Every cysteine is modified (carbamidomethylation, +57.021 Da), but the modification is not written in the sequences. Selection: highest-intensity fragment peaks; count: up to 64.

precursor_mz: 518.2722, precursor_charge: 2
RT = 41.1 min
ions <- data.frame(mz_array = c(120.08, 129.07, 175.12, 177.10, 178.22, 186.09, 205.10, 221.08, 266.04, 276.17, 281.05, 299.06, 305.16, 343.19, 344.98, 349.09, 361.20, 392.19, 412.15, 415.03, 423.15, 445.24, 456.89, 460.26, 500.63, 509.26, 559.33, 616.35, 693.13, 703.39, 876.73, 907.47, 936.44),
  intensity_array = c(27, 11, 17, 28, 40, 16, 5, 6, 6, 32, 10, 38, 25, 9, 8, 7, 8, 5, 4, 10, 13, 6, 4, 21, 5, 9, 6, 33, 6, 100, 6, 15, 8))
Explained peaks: Imm-F (120.08) | b2+ (129.07) | y1+ (175.12) | internal-GF-CO (177.10) | b3+ (186.09) | internal-GF (205.10) | y6-H2O++ (343.19) | y2+ (361.20) | y8-H2O++ (445.24) | y3+ (460.26) | p-H2O++ (509.26) | y4+ (559.33) | y5+ (616.35) | y6+ (703.39) | y8+ (907.47)
Match: GAGFSGVVWR
Reliability: 99%
Calculated monoisotopic mass: 1034.5298 Da; Bonds covered: 8 of 9; Species: Mycolicibacterium smegmatis

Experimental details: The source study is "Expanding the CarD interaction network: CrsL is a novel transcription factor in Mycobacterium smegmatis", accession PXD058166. Source organism: Mycolicibacterium smegmatis. Sample conditions: material: cells; genotype: CarD-FLAG; treatment: anhydrotetracycline induction; dose: 1 ng/mL anhydrotetracycline; time: exponential phase (6 h); medium: Middlebrook 7H9 with 0.2% glycerol and 0.05% Tween 80; extract: anti-FLAG immunoprecipitation eluate. Protease for the digest: trypsin. Acquisition: HCD on Orbitrap Fusion Lumos.